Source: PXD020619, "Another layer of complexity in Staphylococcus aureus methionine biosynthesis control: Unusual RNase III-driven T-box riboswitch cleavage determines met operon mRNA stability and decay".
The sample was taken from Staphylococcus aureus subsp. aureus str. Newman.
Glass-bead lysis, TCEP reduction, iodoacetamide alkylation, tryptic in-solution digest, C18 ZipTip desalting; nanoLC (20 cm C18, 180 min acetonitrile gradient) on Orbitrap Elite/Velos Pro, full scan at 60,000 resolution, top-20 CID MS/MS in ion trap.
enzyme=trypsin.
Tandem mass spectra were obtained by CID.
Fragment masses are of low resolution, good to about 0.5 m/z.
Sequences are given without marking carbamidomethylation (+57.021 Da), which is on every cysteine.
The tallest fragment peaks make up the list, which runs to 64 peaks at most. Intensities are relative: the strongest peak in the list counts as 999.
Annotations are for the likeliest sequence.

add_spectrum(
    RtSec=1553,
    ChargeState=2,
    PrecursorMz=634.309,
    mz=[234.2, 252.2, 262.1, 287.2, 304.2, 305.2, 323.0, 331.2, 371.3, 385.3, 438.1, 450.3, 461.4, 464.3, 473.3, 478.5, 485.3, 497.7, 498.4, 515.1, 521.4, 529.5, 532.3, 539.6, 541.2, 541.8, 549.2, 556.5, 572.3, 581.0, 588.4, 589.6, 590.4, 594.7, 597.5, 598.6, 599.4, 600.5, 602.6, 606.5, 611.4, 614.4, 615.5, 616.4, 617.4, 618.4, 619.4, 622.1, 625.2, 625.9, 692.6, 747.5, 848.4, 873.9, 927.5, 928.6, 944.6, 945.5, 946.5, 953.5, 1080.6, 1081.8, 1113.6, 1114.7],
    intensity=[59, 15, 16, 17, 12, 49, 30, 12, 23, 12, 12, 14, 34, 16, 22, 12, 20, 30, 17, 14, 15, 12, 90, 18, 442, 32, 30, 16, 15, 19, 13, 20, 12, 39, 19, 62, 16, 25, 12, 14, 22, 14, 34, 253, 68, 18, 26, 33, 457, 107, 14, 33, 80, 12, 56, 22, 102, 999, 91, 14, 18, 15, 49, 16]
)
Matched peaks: y3+ = 371.3 | y4+ = 485.3 | y6+ = 747.5 | y7+ = 848.4 | y8+ = 945.5 | y8++ = 473.3 | y9++ = 541.2 | b10+ = 1113.6 | y8-H2O+ = 927.5 | y9-H2O++ = 532.3 | b3-H2O+ = 305.2 | b6-NH3+ = 619.4 | precursor-H2O++ = 625.2 | y8-H2O+ iso1 = 928.6 | y8+ iso1 = 946.5 | b10+ iso1 = 1114.7
What it could be: {"ADK[+8.0142]PTDFNSEK[+8.0142]": 0.99}
Mods: a heavy SILAC label on K3 and a heavy SILAC label on K11; Calculated monoisotopic mass: 1266.6063 Da; Source protein: Foldase protein PrsA (prsA, A6QI23); Residues: 243-253; Observed mass: 1266.603 Da; Order taken from the database: A1-D2, D6-F7, S9-E10